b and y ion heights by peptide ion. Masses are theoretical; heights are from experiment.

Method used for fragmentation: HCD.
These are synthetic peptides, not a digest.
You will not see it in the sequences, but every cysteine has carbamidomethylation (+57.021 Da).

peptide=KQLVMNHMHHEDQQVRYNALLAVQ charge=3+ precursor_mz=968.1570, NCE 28
- 147.076 (999) = y1
- 246.145 (474) = y2
- 257.161 (39) = b2
- 317.182 (83) = y3
- 370.245 (42) = b3
- 430.266 (46) = y4
- 469.313 (38) = b4
- 560.281 (42) = b9^2
- 628.811 (46) = b10^2
- 693.332 (51) = b11^2
- 750.845 (65) = b12^2
- 814.875 (40) = b13^2
- 851.456 (39) = b7
- 982.496 (59) = b8
- 1095.037 (38) = y18^2
- 1119.555 (53) = b9
- 1145.042 (80) = b18^2
- 1180.560 (96) = b19^2
- 1237.102 (123) = b20^2
- 1256.614 (37) = b10
- 1293.644 (93) = b21^2
- 1329.163 (164) = b22^2
- 1378.697 (73) = b23^2

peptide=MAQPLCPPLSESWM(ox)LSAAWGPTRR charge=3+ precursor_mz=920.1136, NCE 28
- 175.119 (67) = y1
- 203.085 (120) = b2
- 331.143 (298) = b3
- 428.196 (39) = b4
- 541.280 (57) = b5
- 631.327 (24) = y11^2
- 701.311 (112) = b6
- 875.920 (27) = y15^2
- 980.989 (105) = y17^2
- 1029.515 (999) = y18^2
- 1109.530 (253) = y19^2
- 1166.072 (35) = y20^2
- 1214.599 (700) = y21^2

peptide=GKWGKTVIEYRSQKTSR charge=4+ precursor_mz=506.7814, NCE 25
- 175.119 (12) = y1
- 186.124 (166) = b2
- 329.687 (16) = b6^2
- 363.199 (15) = y3
- 372.203 (51) = b3
- 379.221 (57) = b7^2
- 385.535 (14) = y9^3
- 423.230 (87) = y10^3
- 429.224 (18) = b4
- 435.763 (20) = b8^2
- 456.253 (47) = y11^3
- 489.935 (32) = y12^3
- 513.278 (188) = y8^2
- 532.634 (14) = y13^3
- 551.641 (145) = y14^3
- 557.319 (51) = b5
- 577.799 (324) = y9^2
- 613.667 (999) = y15^3
- 634.341 (387) = y10^2
- 658.367 (16) = b6
- 683.875 (128) = y11^2
- 734.399 (95) = y12^2
- 757.436 (34) = b7
- 826.958 (39) = y14^2

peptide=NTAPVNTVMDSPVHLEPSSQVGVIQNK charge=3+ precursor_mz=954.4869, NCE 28
- 147.113 (15) = y1
- 216.098 (999) = b2
- 261.156 (81) = y2
- 287.135 (232) = b3
- 384.188 (19) = b4
- 389.214 (101) = y3
- 483.256 (29) = b5
- 502.298 (137) = y4
- 578.820 (65) = y11^2
- 597.299 (13) = b6
- 601.367 (16) = y5
- 643.341 (15) = y12^2
- 658.388 (111) = y6
- 698.347 (20) = b7
- 757.457 (27) = y7
- 768.412 (78) = y14^2
- 797.415 (15) = b8
- 866.473 (58) = y16^2
- 885.515 (10) = y8
- 909.989 (123) = y17^2
- 967.503 (62) = y18^2
- 972.547 (21) = y9
- 1033.023 (223) = y19^2
- 1082.557 (129) = y20^2
- 1133.081 (92) = y21^2
- 1156.632 (275) = y11
- 1190.102 (189) = y22^2
- 1239.636 (53) = y23^2
- 1285.675 (82) = y12
- 1288.163 (702) = y24^2
- 1323.681 (105) = y25^2
- 1398.759 (49) = y13
- 1535.818 (29) = y14
- 1731.939 (13) = y16
- 1818.971 (23) = y17

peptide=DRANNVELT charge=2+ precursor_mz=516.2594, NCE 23
- 120.066 (192) = y1
- 233.150 (317) = y2
- 272.135 (6) = b2
- 286.133 (7) = b5^2
- 335.667 (135) = b6^2
- 343.172 (8) = b3
- 362.192 (46) = y3
- 400.188 (332) = b7^2
- 456.730 (129) = b8^2
- 461.261 (9) = y4
- 571.258 (85) = b5
- 670.327 (225) = b6
- 799.369 (999) = b7
- 912.453 (282) = b8

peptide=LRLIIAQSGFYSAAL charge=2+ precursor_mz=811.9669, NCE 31
- 132.102 (392) = y1
- 203.139 (851) = y2
- 270.192 (86) = b2
- 274.176 (118) = y3
- 361.208 (110) = y4
- 383.277 (93) = b3
- 404.774 (90) = b7^2
- 448.290 (52) = b8^2
- 476.801 (79) = b9^2
- 496.361 (388) = b4
- 524.271 (60) = y5
- 550.335 (210) = b10^2
- 609.445 (737) = b5
- 631.866 (150) = b11^2
- 675.382 (156) = b12^2
- 680.482 (420) = b6
- 710.901 (83) = b13^2
- 746.420 (45) = b14^2
- 808.540 (597) = b7
- 895.572 (236) = b8
- 952.594 (598) = b9
- 1099.662 (999) = b10
- 1262.726 (351) = b11
- 1349.758 (217) = b12
- 1420.795 (201) = b13
- 1491.832 (57) = b14